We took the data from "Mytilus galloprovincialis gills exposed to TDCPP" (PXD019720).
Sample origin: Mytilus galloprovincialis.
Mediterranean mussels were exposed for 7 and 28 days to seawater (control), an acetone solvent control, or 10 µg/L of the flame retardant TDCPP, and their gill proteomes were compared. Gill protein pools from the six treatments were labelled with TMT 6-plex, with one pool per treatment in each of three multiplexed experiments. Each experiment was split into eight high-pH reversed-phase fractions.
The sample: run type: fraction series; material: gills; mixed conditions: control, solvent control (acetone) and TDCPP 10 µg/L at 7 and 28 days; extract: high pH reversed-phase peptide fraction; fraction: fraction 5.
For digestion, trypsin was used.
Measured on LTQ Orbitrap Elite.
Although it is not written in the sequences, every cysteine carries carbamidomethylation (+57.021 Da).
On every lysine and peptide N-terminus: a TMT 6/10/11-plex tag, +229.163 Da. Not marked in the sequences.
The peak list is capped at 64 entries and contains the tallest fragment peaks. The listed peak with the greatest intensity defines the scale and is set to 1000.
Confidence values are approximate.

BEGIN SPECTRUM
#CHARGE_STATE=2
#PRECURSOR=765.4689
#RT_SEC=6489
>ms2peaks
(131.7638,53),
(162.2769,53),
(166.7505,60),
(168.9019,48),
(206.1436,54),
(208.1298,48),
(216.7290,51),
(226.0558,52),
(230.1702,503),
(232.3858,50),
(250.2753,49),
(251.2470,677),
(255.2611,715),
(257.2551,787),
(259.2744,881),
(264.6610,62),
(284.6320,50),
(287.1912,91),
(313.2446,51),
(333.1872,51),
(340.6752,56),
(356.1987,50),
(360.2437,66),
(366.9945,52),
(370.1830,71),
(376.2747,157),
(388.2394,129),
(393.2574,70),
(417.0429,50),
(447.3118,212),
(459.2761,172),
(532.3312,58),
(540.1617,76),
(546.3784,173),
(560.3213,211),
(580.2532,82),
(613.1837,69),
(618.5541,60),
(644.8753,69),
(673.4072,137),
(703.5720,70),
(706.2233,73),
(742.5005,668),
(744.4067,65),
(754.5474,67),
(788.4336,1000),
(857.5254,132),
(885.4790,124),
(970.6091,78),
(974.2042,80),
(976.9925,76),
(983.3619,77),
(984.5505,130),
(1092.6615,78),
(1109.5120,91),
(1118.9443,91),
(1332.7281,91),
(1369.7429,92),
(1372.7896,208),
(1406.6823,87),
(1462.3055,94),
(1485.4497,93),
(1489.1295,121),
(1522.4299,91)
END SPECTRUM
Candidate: GTATLDPVVAK
Assignment confidence: 0.99
Alternative assignments: nothing close
Mass error: +0.1 ppm
Intensity explained: 40%
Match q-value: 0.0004
Organism: Mytilus galloprovincialis
Annotation: {"230.1702": "cleaved tag", "287.1912": "b1", "360.2437": "a2", "376.2747": "y1", "388.2394": "b2", "447.3118": "y2", "459.2761": "b3", "532.3312": "a4", "546.3784": "y3", "560.3213": "b4", "673.4072": "b5", "742.5005": "y5", "788.4336": "b6", "857.5254": "y6", "885.4790": "b7", "970.6091": "y7", "984.5505": "b8"}